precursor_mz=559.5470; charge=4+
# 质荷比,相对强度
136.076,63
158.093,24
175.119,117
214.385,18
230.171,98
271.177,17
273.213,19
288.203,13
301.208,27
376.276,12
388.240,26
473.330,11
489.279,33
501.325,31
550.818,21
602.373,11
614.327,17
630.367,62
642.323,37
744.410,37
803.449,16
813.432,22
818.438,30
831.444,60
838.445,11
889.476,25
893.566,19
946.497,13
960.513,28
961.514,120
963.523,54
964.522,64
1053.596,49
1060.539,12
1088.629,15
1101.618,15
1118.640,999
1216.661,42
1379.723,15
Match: LRENELTYYC(cam)C(cam)K(tmt)K(tmt), 90%
Error: -0.2 ppm | Backbone bonds with an ion: 6 of 12 | Observed mass: 2234.159 Da | Residues the ladder does not order: L1-E5, L6-T7, C11-K12
Marked peaks:
* 136.076 = imm. Y
* 230.171 = tag ion
* 376.276 = y1+
* 614.327 = a5+
* 642.323 = b5+
* 838.445 = b7-H2O+
* 893.566 = y3+
* 1053.596 = y4+
* 1216.661 = y5+
* 1379.723 = y6+

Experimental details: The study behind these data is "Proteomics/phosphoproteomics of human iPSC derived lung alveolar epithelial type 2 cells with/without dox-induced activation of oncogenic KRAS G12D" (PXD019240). Origin (species): Homo sapiens. Conditions of this sample: strain: iPSC line with NKX2-1 GFP and SFTPC tdTomato reporters; material: iPSC-derived alveolar epithelial type 2 cells; genotype: doxycycline-inducible KRAS G12D in AAVS1; extract: whole proteome; tmt mix: doxycycline vs vehicle. Enzyme used for proteolysis: trypsin. Mass spectrometer used: Q Exactive HF-X. Processing: isotope clusters collapsed and converted to charge 1; other peaks left as measured.